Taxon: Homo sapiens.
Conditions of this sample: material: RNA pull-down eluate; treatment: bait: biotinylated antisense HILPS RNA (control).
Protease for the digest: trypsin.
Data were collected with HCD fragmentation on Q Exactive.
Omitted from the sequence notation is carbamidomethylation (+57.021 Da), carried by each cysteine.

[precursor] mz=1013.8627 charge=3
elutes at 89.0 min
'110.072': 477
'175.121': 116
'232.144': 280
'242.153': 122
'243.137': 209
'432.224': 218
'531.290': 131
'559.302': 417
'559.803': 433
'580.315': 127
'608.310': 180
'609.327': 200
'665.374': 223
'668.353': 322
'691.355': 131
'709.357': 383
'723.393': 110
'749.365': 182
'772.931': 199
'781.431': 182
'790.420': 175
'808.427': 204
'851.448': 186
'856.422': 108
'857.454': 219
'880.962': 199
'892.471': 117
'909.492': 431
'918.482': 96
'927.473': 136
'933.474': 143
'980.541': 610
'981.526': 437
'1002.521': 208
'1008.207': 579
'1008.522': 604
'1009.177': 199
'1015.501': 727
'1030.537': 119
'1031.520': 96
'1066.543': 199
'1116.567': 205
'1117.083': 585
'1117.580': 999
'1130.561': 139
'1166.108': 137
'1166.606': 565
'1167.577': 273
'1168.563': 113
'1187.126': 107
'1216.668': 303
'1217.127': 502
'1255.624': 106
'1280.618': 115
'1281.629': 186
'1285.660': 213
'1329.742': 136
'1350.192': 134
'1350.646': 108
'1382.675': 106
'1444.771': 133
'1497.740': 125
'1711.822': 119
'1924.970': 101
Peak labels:
- y1, 175.121
- y2, 232.144
- y4, 432.224
- y5, 531.290
- y6, 668.353
- y7, 781.431
- y8, 909.492
- y9, 980.541
- y10, 1117.580
- y10++, 559.302
- y11, 1216.668
- y12, 1329.742
- y12++, 665.374
- y13, 1444.771
- y20++, 1116.567
- y21++, 1166.108
- b2, 243.137
- b5, 608.310
- b6, 709.357
- b7, 808.427
- b10, 1167.577
- b11, 1280.618
- b12++, 691.355
- b18++, 1030.537
- y8-NH3, 892.471
- b7-H2O, 790.420
- a5, 580.315
- internal QI, 242.153
- imm H, 110.072
- y10++ M+1, 559.803
ID: LQ[Deamidated]VEHTVTEEITDVDLVHAQIHVAEGR 0.75
Observed mass: 3038.566 Da